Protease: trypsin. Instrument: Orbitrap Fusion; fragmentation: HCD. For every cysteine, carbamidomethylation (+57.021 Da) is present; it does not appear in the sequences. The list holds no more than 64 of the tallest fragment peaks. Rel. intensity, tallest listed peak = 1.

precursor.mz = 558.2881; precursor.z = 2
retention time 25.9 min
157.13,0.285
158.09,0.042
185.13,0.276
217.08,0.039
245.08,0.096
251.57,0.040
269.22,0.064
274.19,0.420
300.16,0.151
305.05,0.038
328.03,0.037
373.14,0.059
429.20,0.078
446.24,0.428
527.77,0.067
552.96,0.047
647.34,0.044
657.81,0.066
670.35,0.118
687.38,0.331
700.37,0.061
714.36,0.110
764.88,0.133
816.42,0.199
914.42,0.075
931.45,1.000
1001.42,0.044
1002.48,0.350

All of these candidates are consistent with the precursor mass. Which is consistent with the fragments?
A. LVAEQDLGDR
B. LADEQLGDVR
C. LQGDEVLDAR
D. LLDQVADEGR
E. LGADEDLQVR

Option B: LADEQLGDVR.

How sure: secure
Annotation: 157.13 = a2, 158.09 = y1-NH3, 185.13 = b2, 217.08 = int. DE-CO, 245.08 = int. DE, 274.19 = y2, 300.16 = b3, 373.14 = int. DEQ, 429.20 = b4, 446.24 = y4, 670.35 = b6, 687.38 = y6, 816.42 = y7, 914.42 = y8-NH3, 931.45 = y8, 1002.48 = y9